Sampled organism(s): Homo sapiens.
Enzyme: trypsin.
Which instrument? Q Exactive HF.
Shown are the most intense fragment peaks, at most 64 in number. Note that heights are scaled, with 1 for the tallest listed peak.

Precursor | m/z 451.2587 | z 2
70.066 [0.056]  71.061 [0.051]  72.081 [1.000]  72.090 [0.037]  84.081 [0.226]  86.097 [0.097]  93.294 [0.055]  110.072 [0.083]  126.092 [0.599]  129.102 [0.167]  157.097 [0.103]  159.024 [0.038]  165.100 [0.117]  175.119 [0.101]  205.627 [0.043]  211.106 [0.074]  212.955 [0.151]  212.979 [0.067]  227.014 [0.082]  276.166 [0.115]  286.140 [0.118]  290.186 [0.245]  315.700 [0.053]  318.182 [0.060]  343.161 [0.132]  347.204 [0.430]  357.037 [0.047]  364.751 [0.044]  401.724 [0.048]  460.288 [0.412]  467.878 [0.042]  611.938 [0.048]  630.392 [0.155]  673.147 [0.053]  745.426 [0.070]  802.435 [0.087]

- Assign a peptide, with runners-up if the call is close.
  VGDK(ac)IATR (confidence 99%)

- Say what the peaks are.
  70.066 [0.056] [unknown]  71.061 [0.051] [unknown]  72.081 [1.000] [imm V]  72.090 [0.037] [unknown]  84.081 [0.226] [unknown]  86.097 [0.097] [imm L/I]  93.294 [0.055] [unknown]  110.072 [0.083] [unknown]  126.092 [0.599] [imm K(ac)-NH3]  129.102 [0.167] [a2+]  157.097 [0.103] [b2+]  159.024 [0.038] [unknown]  165.100 [0.117] [unknown]  175.119 [0.101] [y1+]  205.627 [0.043] [unknown]  211.106 [0.074] [unknown]  212.955 [0.151] [unknown]  212.979 [0.067] [unknown]  227.014 [0.082] [unknown]  276.166 [0.115] [y2+]  286.140 [0.118] [int. DK(ac)]  290.186 [0.245] [unknown]  315.700 [0.053] [y5++]  318.182 [0.060] [unknown]  343.161 [0.132] [int. GDK(ac)]  347.204 [0.430] [y3+]  357.037 [0.047] [unknown]  364.751 [0.044] [unknown]  401.724 [0.048] [y7++]  460.288 [0.412] [y4+]  467.878 [0.042] [unknown]  611.938 [0.048] [unknown]  630.392 [0.155] [y5+]  673.147 [0.053] [unknown]  745.426 [0.070] [y6+]  802.435 [0.087] [y7+]

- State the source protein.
  Transketolase-like protein 1 (TKTL1, P51854), residues 285 to 292 (other genes whose proteins hold it: 1).

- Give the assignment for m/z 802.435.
  The identity of the m/z 802.435 peak is y7+: the last 7 residues (GDKIATR), charge 1+.

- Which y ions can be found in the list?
  y1, y2, y3, y4, y5, y6 and y7.